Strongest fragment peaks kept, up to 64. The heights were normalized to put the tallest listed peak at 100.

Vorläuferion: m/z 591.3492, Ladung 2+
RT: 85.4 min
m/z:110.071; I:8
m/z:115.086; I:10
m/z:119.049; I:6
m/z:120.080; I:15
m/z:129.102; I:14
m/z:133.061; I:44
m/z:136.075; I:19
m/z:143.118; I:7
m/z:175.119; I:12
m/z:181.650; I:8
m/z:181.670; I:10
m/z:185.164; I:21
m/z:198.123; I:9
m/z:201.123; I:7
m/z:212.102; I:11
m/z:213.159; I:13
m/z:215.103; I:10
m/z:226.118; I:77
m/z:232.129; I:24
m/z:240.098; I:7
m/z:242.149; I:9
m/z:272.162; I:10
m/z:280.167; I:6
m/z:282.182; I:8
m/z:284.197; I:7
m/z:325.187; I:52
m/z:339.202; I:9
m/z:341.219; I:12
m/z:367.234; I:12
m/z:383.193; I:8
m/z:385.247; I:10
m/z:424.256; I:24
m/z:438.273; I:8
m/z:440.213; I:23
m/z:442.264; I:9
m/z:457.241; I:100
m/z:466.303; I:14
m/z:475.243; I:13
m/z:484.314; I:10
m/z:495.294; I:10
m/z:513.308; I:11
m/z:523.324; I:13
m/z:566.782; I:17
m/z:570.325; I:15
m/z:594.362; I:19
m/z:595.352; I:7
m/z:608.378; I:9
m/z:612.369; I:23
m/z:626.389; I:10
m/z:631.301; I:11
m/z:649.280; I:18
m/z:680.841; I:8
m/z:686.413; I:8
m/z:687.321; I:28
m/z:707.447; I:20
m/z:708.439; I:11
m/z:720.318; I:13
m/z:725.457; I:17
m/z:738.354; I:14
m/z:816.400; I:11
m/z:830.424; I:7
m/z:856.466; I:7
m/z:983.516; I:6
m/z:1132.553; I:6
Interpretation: VLQTVALPQVN
Conf.: 99%
Elemental formula: C53H92N14O16
Bond coverage: 7 of 10
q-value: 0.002
Source protein: Chaperone MoxR1 (moxR1, Q79FN7)
Location: 345-355
Organism: Mycobacterium tuberculosis
Termini: one end was not made by the enzyme
Residues whose order the peaks leave open: V1-L2, V5-A6, P8-Q9
Fragment ions:
y1: 133.06
a2: 185.16
internal-PQ-CO: 198.12
internal-TV: 201.12
b2: 213.16
y2-NH3: 215.10
internal-PQ: 226.12
y2: 232.13
internal-LQ: 242.15
internal-TVA: 272.16
internal-ALP: 282.18
internal-VAL: 284.20
internal-PQV: 325.19
internal-LPQ: 339.20
b3: 341.22
internal-TVAL: 385.25
b4-H2O: 424.26
internal-LPQV: 438.27
y4-NH3: 440.21
b4: 442.26
y4: 457.24
b5-H2O: 523.32
y5: 570.33
b6-H2O: 594.36
b6: 612.37
b7-H2O: 707.45
b7: 725.46

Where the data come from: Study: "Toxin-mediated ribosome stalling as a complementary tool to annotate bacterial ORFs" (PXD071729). The analysed material came from Mycobacterium tuberculosis H37Rv. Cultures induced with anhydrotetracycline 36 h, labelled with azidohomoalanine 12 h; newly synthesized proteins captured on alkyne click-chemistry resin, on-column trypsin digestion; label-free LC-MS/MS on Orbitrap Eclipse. The enzyme used for digestion was trypsin. The instrument used was Orbitrap Eclipse.